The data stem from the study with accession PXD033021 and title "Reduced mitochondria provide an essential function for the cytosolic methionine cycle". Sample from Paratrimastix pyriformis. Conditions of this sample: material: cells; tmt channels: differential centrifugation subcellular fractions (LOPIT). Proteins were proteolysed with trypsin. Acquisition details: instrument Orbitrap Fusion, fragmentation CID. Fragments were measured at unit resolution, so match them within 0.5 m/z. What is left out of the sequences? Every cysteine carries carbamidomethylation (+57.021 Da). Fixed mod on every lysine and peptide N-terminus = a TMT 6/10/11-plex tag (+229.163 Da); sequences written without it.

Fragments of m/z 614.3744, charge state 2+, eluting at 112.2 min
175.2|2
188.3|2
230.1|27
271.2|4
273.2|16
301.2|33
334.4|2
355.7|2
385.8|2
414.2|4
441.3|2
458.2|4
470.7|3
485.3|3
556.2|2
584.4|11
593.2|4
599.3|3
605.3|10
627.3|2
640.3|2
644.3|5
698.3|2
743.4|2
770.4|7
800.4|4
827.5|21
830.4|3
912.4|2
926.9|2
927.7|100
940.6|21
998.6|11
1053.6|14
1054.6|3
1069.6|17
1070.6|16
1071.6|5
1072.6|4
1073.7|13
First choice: APSVWGLIR - confident
Formula: C55[13C]4H95N14[15N]O13; Theoretical neutral mass: 1226.7338 Da; Error: +0.3 ppm; Matched intensity: 74%; Bonds covered: 8 of 8; Protein match: beta-N-acetylhexosaminidase (PAPYR_883, A0ABQ8UT37); Position in protein: 438-446; Species: Paratrimastix pyriformis
Ions assigned:
| m/z | ion |
|---|---|
| 927.7 | y8 |
| 301.2 | b1 |
| 230.1 | y4²⁺ |
| 940.6 | b7 |
| 827.5 | b6 |
| 273.2 | a1 |
| 1053.6 | b8 |
| 584.4 | b4 |
| 605.3 | precursor-H2O²⁺ |
| 770.4 | b5 |
| 644.3 | y5 |
| 458.2 | y4 |
| 271.2 | y2-NH3 |
| 485.3 | b3 |
| 830.4 | y7 |
| 1054.6 | b8 M+1 |
| 743.4 | y6 |
| 175.2 | y1 |
| 627.3 | y5-NH3 |
| 441.3 | y4-NH3 |